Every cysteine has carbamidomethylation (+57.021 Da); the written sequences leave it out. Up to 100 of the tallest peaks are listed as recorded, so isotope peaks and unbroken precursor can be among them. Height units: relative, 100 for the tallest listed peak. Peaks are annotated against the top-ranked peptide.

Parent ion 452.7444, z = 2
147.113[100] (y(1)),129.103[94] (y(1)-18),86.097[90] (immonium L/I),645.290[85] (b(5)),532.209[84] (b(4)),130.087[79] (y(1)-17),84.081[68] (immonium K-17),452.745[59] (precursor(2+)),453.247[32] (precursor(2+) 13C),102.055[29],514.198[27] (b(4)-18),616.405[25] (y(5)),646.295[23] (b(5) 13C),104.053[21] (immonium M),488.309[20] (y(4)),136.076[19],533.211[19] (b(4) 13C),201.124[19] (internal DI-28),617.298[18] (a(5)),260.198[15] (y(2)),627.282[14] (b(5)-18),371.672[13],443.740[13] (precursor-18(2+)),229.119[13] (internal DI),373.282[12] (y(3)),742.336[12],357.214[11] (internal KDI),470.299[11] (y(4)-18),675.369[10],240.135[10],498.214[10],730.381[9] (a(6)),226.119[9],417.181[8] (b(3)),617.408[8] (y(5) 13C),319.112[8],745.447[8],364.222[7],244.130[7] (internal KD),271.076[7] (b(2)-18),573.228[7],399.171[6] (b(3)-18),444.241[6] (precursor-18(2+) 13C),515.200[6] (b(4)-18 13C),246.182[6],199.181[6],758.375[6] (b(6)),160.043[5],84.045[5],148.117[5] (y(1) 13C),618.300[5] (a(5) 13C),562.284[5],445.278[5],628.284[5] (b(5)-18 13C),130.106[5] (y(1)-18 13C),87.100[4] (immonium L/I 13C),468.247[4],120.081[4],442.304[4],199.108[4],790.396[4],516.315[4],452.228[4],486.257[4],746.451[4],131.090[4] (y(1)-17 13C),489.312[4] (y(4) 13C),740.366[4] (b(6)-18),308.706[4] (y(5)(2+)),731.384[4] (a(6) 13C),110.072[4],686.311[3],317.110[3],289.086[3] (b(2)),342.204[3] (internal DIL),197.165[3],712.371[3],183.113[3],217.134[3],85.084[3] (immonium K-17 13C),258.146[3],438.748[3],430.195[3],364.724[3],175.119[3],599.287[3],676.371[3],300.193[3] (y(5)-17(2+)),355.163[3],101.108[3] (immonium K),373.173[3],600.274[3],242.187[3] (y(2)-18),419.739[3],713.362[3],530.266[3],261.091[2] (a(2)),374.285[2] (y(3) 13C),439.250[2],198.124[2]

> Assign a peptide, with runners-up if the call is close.
* [Acetyl]-DMKDILK | almost certain, 99%

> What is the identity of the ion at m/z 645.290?
The peak at m/z 645.290 is b(5): the first 5 residues (DMKDI), charge 1+.

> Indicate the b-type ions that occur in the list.
b2, b3, b4, b5 and b6.

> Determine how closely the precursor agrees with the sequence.
The deviation from the calculated m/z of 452.7441 is +0.8 ppm.